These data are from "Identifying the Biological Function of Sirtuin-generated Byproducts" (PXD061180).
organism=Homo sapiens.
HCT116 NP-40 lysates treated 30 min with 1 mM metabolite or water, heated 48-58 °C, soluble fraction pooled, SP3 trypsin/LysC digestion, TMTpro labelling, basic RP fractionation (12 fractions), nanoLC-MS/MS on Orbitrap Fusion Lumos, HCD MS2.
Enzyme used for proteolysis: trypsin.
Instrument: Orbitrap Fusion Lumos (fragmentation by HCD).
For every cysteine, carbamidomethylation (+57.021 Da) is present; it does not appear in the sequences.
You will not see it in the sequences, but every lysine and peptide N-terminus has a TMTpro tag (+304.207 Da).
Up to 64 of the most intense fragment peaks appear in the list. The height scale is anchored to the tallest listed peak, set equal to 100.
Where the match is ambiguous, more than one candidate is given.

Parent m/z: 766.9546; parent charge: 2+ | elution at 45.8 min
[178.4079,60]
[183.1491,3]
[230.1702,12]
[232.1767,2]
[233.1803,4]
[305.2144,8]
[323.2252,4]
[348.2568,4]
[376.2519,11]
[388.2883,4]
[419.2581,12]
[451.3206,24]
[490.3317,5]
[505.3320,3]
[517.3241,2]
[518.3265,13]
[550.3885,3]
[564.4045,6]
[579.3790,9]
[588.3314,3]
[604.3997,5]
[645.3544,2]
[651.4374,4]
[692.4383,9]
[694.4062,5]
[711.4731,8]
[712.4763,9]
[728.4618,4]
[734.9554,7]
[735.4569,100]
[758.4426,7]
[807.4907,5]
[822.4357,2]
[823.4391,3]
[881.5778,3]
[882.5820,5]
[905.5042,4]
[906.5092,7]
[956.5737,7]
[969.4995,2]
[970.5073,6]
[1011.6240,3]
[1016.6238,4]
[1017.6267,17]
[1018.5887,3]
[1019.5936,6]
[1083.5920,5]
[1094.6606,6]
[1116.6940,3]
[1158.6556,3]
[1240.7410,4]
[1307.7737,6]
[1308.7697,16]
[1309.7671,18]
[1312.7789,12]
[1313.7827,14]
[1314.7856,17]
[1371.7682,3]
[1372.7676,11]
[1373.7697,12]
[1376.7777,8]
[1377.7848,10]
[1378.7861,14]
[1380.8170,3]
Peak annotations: 305.2144 is tag ion; 348.2568 is a1; 376.2519 is b1; 451.3206 is y1; 564.4045 is y2; 711.4731 is y3; 758.4426 is p-NH3 2+; 822.4357 is b5; 969.4995 is b6
Sequences that fit:
  AMVSEFLK (confidence 0.30)
  AM[Oxidation]EGIFIK (confidence 0.25)
The evidence is split between these peptides.
Neutral mass: 1531.895 Da